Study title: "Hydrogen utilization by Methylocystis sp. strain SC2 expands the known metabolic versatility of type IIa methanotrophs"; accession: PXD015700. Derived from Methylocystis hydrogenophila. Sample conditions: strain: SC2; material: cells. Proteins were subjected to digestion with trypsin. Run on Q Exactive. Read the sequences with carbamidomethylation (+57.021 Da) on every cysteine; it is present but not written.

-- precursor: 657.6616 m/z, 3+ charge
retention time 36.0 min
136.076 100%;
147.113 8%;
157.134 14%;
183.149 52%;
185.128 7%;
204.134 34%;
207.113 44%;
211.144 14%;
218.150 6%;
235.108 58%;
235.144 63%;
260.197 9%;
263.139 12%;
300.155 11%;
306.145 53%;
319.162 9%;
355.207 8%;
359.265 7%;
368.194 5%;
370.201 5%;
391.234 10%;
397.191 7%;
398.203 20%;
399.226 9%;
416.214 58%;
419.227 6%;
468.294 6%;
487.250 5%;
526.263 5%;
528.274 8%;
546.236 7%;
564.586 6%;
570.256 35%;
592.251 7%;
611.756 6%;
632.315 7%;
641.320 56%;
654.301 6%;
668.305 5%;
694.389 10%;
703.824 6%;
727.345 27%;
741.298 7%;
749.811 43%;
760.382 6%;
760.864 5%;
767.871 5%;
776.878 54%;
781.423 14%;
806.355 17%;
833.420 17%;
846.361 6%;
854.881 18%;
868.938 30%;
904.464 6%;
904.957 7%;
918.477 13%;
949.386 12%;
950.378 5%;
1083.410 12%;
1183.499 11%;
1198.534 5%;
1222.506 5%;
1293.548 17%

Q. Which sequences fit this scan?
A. YAAIVGDPEHHSPELHAK (almost certain)

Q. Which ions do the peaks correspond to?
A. y1+ at 147.113; y2+ at 218.150; y3+ at 355.207; y4+ at 468.294; y6+ at 694.389; y7+ at 781.423; y8+ at 918.477; y9++ at 528.274; y11++ at 641.320; y13++ at 727.345; y14++ at 776.878; y15++ at 833.420; y16++ at 868.938; y17++ at 904.464; b2+ at 235.108; b3+ at 306.145; b4+ at 419.227; y11-H2O++ at 632.315; y14-H2O++ at 767.871; a2+ at 207.113; a4+ at 391.234; int AI-CO at 157.134; int AI at 185.128; imm. Y at 136.076
Another precursor seems to contribute: YVPISNNPHGCNMAPDGK (3+, m/z 657.63): y2+ at 204.134; b2+ at 263.139; y3+ at 319.162; y4+ at 416.214; y5+ at 487.250; y9+ at 949.386; y11+ at 1183.499